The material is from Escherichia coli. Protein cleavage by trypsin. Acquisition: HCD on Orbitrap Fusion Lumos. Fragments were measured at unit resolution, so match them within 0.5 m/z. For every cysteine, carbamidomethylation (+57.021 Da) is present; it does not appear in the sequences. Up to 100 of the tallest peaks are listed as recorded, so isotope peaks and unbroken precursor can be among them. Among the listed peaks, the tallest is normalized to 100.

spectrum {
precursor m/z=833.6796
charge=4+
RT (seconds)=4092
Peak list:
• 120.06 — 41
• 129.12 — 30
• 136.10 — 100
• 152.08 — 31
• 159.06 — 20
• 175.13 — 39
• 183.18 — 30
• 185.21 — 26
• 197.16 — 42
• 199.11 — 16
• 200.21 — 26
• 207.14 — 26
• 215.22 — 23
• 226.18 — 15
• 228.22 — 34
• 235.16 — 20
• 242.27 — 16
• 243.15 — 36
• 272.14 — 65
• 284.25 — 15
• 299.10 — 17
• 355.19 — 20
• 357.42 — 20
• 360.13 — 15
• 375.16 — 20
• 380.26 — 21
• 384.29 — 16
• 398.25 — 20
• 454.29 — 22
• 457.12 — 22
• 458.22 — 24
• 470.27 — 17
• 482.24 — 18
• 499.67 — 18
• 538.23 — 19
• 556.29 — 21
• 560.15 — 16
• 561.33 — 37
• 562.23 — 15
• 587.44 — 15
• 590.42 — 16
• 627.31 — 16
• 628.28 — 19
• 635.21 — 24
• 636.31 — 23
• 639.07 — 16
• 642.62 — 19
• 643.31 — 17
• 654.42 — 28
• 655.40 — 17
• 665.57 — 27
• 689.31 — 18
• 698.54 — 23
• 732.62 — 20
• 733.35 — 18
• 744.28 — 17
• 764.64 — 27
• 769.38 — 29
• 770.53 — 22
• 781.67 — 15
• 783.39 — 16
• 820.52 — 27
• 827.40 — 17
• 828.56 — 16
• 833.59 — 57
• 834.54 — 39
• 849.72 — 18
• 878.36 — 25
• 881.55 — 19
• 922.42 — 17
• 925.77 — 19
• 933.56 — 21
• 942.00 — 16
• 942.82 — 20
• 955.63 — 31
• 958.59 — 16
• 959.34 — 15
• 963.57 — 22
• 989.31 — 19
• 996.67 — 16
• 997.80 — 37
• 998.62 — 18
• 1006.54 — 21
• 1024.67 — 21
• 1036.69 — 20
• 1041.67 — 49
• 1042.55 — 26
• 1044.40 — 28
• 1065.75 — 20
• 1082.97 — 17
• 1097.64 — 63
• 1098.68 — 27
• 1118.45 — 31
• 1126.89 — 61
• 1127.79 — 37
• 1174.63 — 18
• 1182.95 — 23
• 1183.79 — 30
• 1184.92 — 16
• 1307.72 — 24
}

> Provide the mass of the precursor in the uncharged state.
3330.689 Da = 4 × (m/z − 1.00728).

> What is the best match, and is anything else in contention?
FSYASALNLLGLAQQDLDEGKSQIAHGETVR, very high

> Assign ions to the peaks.
y1 175.13, y3 375.16, y5 561.33, y6 698.54, y7 769.38, y10 1097.64, y15^2 820.52, y17^2 942.00, y19^2 1041.67, y21^2 1126.89, y27^3 955.63, b2 235.16, b3 398.25, b5 556.29, b6 627.31, b21^2 1118.45, b3-H2O 380.26, b5-H2O 538.23, a2 207.14, imm. F 120.06, imm. Y 136.10, y5 isotope 562.23, y10 isotope 1098.68

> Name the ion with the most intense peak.
Peak at m/z 136.10, assigned imm. Y: the immonium ion of tyrosine.

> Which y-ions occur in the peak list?
y1, y3, y5, y6, y7, y10, y15, y17, y19, y21 and y27.